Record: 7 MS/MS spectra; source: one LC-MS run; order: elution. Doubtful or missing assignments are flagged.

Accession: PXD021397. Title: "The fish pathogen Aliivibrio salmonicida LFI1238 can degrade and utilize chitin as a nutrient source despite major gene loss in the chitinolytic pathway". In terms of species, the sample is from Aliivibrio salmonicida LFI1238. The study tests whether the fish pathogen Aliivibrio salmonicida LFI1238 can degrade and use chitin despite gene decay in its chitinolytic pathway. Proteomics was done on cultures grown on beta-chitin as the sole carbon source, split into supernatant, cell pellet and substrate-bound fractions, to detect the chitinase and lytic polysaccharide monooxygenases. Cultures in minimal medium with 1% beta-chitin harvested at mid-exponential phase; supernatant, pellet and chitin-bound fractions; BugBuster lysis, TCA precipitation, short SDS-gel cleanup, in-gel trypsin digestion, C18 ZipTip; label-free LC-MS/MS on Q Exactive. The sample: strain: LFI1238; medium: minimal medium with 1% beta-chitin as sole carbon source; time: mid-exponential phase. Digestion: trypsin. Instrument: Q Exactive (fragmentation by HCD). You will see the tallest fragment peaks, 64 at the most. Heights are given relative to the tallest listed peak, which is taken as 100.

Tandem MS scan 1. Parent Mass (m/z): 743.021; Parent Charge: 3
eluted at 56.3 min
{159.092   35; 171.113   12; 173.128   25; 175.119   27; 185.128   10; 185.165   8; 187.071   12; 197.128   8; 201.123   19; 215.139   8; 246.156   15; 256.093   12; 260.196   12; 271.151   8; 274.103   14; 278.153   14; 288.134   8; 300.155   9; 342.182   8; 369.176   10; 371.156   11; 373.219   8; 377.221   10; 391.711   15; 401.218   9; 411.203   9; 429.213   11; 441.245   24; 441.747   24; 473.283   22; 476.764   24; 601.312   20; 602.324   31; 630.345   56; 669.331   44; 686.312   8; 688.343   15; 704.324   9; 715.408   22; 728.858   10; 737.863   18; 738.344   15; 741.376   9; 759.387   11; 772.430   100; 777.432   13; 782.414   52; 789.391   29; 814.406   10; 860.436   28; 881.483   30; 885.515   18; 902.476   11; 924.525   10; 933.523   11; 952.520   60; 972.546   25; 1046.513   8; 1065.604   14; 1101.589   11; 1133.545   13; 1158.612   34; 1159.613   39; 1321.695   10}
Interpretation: TVITATQ[Deamidated]MMESMITSPMPTR
Estimated confidence: likely
Other contenders: TVITATQMMESMITSPMPTR as its M+1 isotope (long shot)
Labelled peaks (best match): {"a2": 173.128, "y1": 175.119, "b2": 201.123, "y3": 373.219, "y5": 601.312, "y6": 688.343, "y7": 789.391, "y8": 902.476}

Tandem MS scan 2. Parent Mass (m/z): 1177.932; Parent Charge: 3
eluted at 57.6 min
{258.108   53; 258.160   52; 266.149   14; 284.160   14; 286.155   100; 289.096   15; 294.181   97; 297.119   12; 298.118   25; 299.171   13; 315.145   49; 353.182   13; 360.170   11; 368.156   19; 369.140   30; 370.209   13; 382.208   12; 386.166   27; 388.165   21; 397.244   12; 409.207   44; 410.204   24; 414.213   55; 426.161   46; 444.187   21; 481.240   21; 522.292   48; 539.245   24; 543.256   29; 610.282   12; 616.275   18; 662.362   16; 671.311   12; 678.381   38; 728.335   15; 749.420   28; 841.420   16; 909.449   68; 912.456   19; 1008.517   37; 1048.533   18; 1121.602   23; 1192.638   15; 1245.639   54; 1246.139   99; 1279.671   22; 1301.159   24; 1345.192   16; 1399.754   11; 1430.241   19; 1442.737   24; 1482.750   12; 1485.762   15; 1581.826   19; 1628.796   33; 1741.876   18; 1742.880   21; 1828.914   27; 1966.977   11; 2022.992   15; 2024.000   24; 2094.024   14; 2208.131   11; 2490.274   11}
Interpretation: VWQEQGLAQPSVLAGHSLGEYSALVC[Carbamidomethyl]AGVIDFK as its M+2 isotope
Estimated confidence: near certain
Labelled peaks: {"internal QE": 258.108, "a2": 258.160, "internal PSV-H2O": 266.149, "internal PSV": 284.160, "b2": 286.155, "internal C[Carbamidomethyl]AG": 289.096, "y2": 294.181, "internal QGL": 299.171, "internal WQ": 315.145, "internal QEQ-H2O": 368.156, "internal QGLA": 370.209, "internal QEQ": 386.166, "internal VC[Carbamidomethyl]AG": 388.165, "internal PSVL": 397.244, "y3": 409.207, "b3": 414.213, "internal WQE": 444.187, "y4": 522.292, "b4": 543.256, "b5": 671.311, "y6": 678.381, "b6": 728.335, "y7": 749.420, "b7": 841.420, "y8": 909.449, "b8": 912.456, "y9": 1008.517, "y10": 1121.602, "y11": 1192.638, "y24²⁺": 1245.639, "y24²⁺ isotope": 1246.139, "y12": 1279.671, "y25-NH3²⁺": 1301.159, "y26²⁺": 1345.192, "y28²⁺": 1430.241, "y13": 1442.737, "y29-NH3²⁺": 1485.762, "y15": 1628.796, "y16": 1741.876, "y16 isotope": 1742.880, "y17": 1828.914, "y19": 2022.992, "y19 isotope": 2024.000, "y20": 2094.024, "y24": 2490.274}

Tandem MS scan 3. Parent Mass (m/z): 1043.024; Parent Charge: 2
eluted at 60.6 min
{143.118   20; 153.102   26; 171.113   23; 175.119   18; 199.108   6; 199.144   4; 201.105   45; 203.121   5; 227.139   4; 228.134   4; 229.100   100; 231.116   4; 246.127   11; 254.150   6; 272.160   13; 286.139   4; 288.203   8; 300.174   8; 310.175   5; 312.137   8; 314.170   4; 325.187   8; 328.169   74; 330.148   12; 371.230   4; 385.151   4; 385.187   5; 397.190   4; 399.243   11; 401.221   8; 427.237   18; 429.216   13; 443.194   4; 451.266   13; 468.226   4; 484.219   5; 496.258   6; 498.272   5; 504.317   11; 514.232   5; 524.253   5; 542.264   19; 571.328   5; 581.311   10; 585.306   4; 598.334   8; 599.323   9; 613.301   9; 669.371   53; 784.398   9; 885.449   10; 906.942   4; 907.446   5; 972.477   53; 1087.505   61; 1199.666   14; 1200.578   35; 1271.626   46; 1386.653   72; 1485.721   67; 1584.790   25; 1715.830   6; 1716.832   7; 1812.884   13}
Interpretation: GITPMVVDAIDSTDAFYLR as its M+1 isotope
Estimated confidence: near certain
Labelled peaks: {"a2": 143.118, "b2-H2O": 153.102, "b2": 171.113, "y1": 175.119, "internal TP": 199.108, "internal VV": 199.144, "internal PM-CO": 201.105, "internal MV-CO": 203.121, "internal PM": 229.100, "internal MV": 231.116, "b3-H2O": 254.150, "b3": 272.160, "internal VDA": 286.139, "y2": 288.203, "internal TPM-H2O": 312.137, "internal VVD": 314.170, "internal PMV": 328.169, "internal TPM": 330.148, "internal PMVV": 427.237, "internal TPMV": 429.216, "y3": 451.266, "internal PMVVD": 542.264, "a6": 571.328, "b6-H2O": 581.311, "y4": 598.334, "b6": 599.323, "internal PMVVDA": 613.301, "y5": 669.371, "y6": 784.398, "y7": 885.449, "y16²⁺": 906.942, "y16²⁺ isotope": 907.446, "y8": 972.477, "y9": 1087.505, "y10": 1200.578, "y11": 1271.626, "y12": 1386.653, "y13": 1485.721, "y14": 1584.790, "y15": 1715.830, "y15 isotope": 1716.832, "y16": 1812.884}

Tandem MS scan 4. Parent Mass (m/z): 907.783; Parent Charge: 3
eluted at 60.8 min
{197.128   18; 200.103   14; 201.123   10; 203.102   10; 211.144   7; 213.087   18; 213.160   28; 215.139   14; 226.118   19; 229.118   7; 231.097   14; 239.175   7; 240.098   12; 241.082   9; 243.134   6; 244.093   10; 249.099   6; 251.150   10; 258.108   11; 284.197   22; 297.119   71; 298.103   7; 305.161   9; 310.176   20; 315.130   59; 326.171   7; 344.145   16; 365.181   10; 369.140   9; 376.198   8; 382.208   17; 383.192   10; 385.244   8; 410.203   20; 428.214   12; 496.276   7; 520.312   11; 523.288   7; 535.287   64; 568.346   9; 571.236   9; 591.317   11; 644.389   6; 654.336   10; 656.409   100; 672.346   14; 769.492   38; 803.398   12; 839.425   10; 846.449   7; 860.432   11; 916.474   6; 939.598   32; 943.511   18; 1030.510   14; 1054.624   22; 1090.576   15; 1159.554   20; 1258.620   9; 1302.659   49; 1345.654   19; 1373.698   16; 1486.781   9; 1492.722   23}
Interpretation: GLLTEEQLDDIFSVENLMHPQYK as its M+2 isotope
Estimated confidence: near certain
Labelled peaks: {"b3": 284.197, "y2": 310.176, "internal LDD": 344.145, "b4": 385.244, "b5-H2O": 496.276, "y4": 535.287, "y5": 672.346, "y7": 916.474, "y8": 1030.510, "y9": 1159.554, "y10": 1258.620, "y11": 1345.654, "y12": 1492.722}

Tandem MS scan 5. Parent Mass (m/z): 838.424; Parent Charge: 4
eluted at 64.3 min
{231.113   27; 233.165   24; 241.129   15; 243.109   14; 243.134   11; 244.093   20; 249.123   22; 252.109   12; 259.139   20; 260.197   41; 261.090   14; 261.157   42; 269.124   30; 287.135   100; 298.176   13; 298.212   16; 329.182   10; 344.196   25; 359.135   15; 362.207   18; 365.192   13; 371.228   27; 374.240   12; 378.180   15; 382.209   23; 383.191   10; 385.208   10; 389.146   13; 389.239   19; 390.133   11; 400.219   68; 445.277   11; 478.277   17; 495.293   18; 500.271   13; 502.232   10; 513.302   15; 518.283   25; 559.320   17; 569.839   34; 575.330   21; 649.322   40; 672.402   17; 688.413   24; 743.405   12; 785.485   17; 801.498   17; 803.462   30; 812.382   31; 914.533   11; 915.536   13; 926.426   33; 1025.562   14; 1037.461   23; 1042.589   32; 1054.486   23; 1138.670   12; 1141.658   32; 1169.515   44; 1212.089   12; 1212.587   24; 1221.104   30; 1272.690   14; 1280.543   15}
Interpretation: NTALLFTFPLINHLINNNQDQNYMEEIK as its M+3 isotope
Estimated confidence: long shot
Other contenders: NTALLFTFPLINHLIN[Deamidated]NNQDQNYMEEIK as its M+2 isotope (long shot); NTALLFTFPLIN[Deamidated]HLINNNQDQNYMEEIK as its M+2 isotope (long shot); NTALLFTFPLINHLINN[Deamidated]NQDQNYMEEIK as its M+2 isotope (long shot)
Labelled peaks (best match): {"internal FT-H2O": 231.113, "internal LF-CO": 233.165, "internal NQ": 243.109, "internal EI": 243.134, "internal QD": 244.093, "internal FT": 249.123, "internal NH": 252.109, "a3": 259.139, "y2": 260.197, "internal ME": 261.090, "internal LF": 261.157, "b3-H2O": 269.124, "b3": 287.135, "internal ALL": 298.212, "internal LFT-H2O": 344.196, "internal LFT": 362.207, "internal INH": 365.192, "y3-H2O": 371.228, "b4-H2O": 382.209, "b4-NH3": 383.191, "y3": 389.239, "internal MEE": 390.133, "b4": 400.219, "internal ALLF": 445.277, "internal LINH": 478.277, "b5-H2O": 495.293, "y4-H2O": 500.271, "b5": 513.302, "y4": 518.283, "internal PLINH": 575.330, "y5": 649.322, "internal PLINHL": 688.413, "b7-H2O": 743.405, "y6": 812.382, "y7": 926.426, "y8-NH3": 1037.461, "y8": 1054.486, "y9": 1169.515, "y20-NH3²⁺": 1212.089, "y20-NH3²⁺ isotope": 1212.587, "y10-NH3": 1280.543}

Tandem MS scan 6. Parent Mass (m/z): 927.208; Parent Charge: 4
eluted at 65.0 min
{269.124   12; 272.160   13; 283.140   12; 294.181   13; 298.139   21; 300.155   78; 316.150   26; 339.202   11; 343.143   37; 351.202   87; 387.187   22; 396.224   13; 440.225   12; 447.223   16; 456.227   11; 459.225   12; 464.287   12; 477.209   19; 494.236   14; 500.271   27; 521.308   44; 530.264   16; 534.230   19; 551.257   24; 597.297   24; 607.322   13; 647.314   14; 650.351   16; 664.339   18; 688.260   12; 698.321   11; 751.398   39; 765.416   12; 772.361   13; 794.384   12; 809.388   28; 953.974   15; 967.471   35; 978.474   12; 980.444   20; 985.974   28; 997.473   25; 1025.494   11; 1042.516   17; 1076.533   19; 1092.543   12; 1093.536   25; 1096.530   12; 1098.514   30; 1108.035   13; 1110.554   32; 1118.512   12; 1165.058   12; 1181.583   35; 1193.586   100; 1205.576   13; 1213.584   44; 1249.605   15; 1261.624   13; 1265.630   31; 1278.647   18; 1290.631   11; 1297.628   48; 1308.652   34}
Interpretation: GELFGPNGPQLPAPNMLMM[Oxidation]DRIPLMSETEGLFGK as its M+2 isotope
Estimated confidence: toss-up
Other contenders: GELFGPNGPQLPAPNMLM[Oxidation]MDRIPLMSETEGLFGK as its M+2 isotope (toss-up)
Labelled peaks (best match): {"internal GPN": 269.124, "a3": 272.160, "internal GPQ": 283.140, "b3": 300.155, "internal PQL": 339.202, "internal PNM": 343.143, "y3": 351.202, "internal GPQL": 396.224, "b4": 447.223, "internal PNML": 456.227, "y4": 464.287, "internal PNGPQ": 494.236, "y5": 521.308, "y11-H2O²⁺": 597.297, "internal PNGPQL": 607.322, "y6": 650.351, "b7-NH3": 698.321, "y7": 751.398, "b8": 772.361, "y21³⁺": 809.388, "y17-CH4SO²⁺": 953.974, "y9": 967.471, "b10-NH3": 980.444, "y17²⁺": 985.974, "b10": 997.473, "y18²⁺": 1042.516, "b11-H2O": 1092.543, "b11-NH3": 1093.536, "y10": 1098.514, "y19²⁺": 1108.035, "b11": 1110.554, "y20²⁺": 1165.058, "y21-CH4SO²⁺": 1181.583, "y11-H2O": 1193.586, "y21²⁺": 1213.584, "b13-NH3": 1261.624, "y23-CH4SO²⁺": 1265.630, "b13": 1278.647, "y12-H2O": 1290.631, "y23²⁺": 1297.628, "y12": 1308.652}

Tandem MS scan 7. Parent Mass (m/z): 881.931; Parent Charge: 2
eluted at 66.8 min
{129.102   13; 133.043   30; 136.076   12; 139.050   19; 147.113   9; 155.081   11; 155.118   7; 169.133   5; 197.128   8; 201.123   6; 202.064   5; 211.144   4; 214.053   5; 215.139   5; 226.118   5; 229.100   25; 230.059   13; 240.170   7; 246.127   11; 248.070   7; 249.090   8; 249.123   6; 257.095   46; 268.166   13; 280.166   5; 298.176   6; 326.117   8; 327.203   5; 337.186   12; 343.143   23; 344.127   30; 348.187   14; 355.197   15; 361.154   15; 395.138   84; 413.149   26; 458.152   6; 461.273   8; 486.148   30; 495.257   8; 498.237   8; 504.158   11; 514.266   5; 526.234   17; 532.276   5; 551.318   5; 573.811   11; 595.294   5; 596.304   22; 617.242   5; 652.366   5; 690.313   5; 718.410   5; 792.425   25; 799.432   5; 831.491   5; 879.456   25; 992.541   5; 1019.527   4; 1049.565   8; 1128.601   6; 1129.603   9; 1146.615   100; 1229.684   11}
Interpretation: C[Pyro-carbamidomethyl]LSC[Carbamidomethyl]IPGLSPVTFSNK
Estimated confidence: likely
Labelled peaks: {"y1-H2O": 129.102, "Imm-C(cam)": 133.043, "y1": 147.113, "internal PG": 155.081, "internal PV-CO": 169.133, "internal PV": 197.128, "internal LS": 201.123, "internal IP": 211.144, "a2": 229.100, "internal SC[Carbamidomethyl]-H2O": 230.059, "internal SC[Carbamidomethyl]": 248.070, "internal TF": 249.123, "b2": 257.095, "internal IPG": 268.166, "internal LSP-H2O": 280.166, "internal LSP": 298.176, "b3-H2O": 326.117, "internal LSC[Carbamidomethyl]-H2O": 343.143, "b3": 344.127, "y3": 348.187, "internal PGLS": 355.197, "internal LSC[Carbamidomethyl]": 361.154, "b4-H2O": 486.148, "y4": 495.257, "b4": 504.158, "internal PVTFS": 532.276, "internal PGLSPV": 551.318, "y11²⁺": 573.811, "y5": 596.304, "b5": 617.242, "y7": 792.425, "y8": 879.456, "y9": 992.541, "y10": 1049.565, "y11-H2O": 1128.601, "y11": 1146.615}